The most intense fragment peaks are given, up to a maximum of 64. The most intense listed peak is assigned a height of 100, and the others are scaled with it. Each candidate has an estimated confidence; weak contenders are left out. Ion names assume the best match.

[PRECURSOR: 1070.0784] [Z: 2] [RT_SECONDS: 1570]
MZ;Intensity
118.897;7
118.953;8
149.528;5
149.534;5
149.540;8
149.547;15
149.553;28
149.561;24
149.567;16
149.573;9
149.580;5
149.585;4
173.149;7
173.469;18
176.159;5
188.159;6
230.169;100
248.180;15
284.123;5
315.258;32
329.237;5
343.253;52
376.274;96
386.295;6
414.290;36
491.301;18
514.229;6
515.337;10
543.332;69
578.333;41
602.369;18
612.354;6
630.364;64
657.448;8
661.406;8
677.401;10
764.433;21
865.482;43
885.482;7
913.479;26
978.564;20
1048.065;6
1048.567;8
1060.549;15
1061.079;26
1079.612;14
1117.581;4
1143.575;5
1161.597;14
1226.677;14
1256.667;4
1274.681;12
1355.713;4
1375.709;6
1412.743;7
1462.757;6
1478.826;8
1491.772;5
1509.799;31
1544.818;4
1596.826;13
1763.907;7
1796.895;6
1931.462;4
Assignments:
ion	m/z
tag ion	230.169
int. PGE	284.123
a1	315.258
b1	343.253
y1	376.274
a2	386.295
b2	414.290
y2	491.301
a3	515.337
b3	543.332
y3	578.333
a4	602.369
b4-H2O	612.354
b4	630.364
y4	677.401
y5	764.433
y6	865.482
a7	885.482
b7	913.479
y7	978.564
b8	1060.549
precursor-H2O²⁺	1061.079
y8	1079.612
b9-H2O	1143.575
b9	1161.597
y9	1226.677
b10-H2O	1256.667
b10	1274.681
y10	1355.713
y11	1412.743
b12	1462.757
y12-H2O	1491.772
y12	1509.799
y13	1596.826
y15	1796.895
Rank 1: [TMT6plex]-IAESPGEFTITSVSDK[TMT6plex] (99%)
Mods: a TMT 6/10/11-plex tag on the N-terminus and a TMT 6/10/11-plex tag on K16
Share of listed intensity explained: 77%
Cleavages seen: 15 of 15
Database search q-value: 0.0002
Order not shown by the fragments: none

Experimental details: Sample source (organism): Thermochaetoides thermophila. Experimental condition: strain: CGMCC 3.17990; material: mycelium; medium: CCM medium; time: 3 days growth; temperature: 30, 50 and 55 °C mixed in one TMT set; fraction: 14. For digestion, trypsin was used. Which instrument and fragmentation? Q Exactive Plus and HCD.